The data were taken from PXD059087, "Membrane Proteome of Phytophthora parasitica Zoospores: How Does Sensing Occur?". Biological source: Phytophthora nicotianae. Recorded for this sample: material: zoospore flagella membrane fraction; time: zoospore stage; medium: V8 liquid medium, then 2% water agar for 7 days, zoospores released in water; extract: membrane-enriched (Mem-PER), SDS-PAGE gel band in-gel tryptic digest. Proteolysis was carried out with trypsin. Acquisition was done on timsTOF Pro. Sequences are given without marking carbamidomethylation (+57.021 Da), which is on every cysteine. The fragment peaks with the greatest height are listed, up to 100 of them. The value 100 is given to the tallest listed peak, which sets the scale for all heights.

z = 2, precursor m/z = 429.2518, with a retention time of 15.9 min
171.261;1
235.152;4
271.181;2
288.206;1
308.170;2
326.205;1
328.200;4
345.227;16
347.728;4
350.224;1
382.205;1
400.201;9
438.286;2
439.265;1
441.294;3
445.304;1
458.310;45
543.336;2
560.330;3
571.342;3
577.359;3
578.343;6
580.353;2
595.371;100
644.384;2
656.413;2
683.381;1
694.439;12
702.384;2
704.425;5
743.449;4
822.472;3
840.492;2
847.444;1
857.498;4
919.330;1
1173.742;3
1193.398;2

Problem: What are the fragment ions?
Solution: {"271.181": "y2-NH3", "288.206": "y2", "328.200": "y3-NH3", "345.227": "y3", "347.728": "y6^2", "350.224": "internal-VHL", "400.201": "b3", "458.310": "y4", "578.343": "y5-NH3", "595.371": "y5", "683.381": "b6", "694.439": "y6"}

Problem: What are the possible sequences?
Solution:
1. YVHLGLR, 99%